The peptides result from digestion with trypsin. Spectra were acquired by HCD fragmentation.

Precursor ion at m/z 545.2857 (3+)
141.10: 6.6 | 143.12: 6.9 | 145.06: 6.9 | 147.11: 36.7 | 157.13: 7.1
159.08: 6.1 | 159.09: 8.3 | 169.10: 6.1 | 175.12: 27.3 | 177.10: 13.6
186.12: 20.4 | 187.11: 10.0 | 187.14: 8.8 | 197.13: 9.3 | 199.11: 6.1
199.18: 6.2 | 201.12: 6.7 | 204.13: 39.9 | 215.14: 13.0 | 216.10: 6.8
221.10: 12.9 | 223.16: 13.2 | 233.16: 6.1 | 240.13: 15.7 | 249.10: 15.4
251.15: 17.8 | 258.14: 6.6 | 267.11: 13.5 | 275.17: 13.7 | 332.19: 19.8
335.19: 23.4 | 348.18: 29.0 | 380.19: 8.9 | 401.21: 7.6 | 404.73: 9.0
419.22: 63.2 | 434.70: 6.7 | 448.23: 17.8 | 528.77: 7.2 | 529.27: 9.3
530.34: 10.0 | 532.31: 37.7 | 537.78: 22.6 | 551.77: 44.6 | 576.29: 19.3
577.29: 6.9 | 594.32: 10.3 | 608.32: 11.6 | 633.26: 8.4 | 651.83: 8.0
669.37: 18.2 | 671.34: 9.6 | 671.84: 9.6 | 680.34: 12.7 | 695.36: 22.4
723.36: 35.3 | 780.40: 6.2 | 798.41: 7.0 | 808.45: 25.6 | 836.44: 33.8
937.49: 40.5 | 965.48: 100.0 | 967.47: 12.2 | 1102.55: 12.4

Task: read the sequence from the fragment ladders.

Precursor at m/z 545.2857 and 3+, hence neutral mass 1632.835 Da.

y ladder, read from the C-terminal end, beginning with water plus a proton (19.018):
y1 147.11: +128.09 = K
y2 204.13: +57.02 = G
y3 275.17: +71.04 = A
y4 332.19: +57.02 = G
y5 419.22: +87.03 = S
y6 532.31: +113.09 = L/I
y7 669.37: +137.06 = H
y8 798.41: +129.04 = E
Last y ion to whole peptide (MH+): 835.43 = a gap, not read here

The b-ion series, read from the N-terminus, with a start of 1.007 (one proton):
b2 145.06: +144.05 = a gap consistent with G + S
b4 448.23: +303.17 = a gap consistent with F + R
b5 576.29: +128.06 = Q
b6 723.36: +147.07 = F
b7 836.44: +113.08 = L/I
b8 965.48: +129.04 = E
b9 1102.55: +137.07 = H

Combined: [144.05][303.17]QFLEHLSGAGK. These steps give only the mass of each gap. L stands for leucine or isoleucine, which have the same mass.

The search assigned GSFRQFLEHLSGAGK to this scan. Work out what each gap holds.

144.05 = GS (calculated 144.053)
303.17 = FR (calculated 303.170)
The whole peptide comes to 1632.837 Da, against 1632.835 measured.

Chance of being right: 0.99
Assignments: 145.06 b2 | 147.11 y1 | 186.12 y2-H2O | 187.11 y2-NH3 | 201.12 internal LS | 204.13 y2 | 216.10 internal SGA | 223.16 internal HL-CO | 249.10 internal EH-H2O | 251.15 internal HL | 258.14 y3-NH3 | 267.11 internal EH | 275.17 y3 | 332.19 y4 | 335.19 y7++ | 380.19 internal LEH | 401.21 y5-H2O | 419.22 y5 | 448.23 b4 | 532.31 y6 | 551.77 b9++ | 576.29 b5 | 608.32 b10++ | 651.83 b11++ | 669.37 y7 | 671.34 b12-H2O++ | 671.84 b12-H2O++ isotope | 680.34 b12++ | 695.36 a6 | 723.36 b6 | 780.40 y8-H2O | 798.41 y8 | 808.45 a7 | 836.44 b7 | 937.49 a8 | 965.48 b8 | 1102.55 b9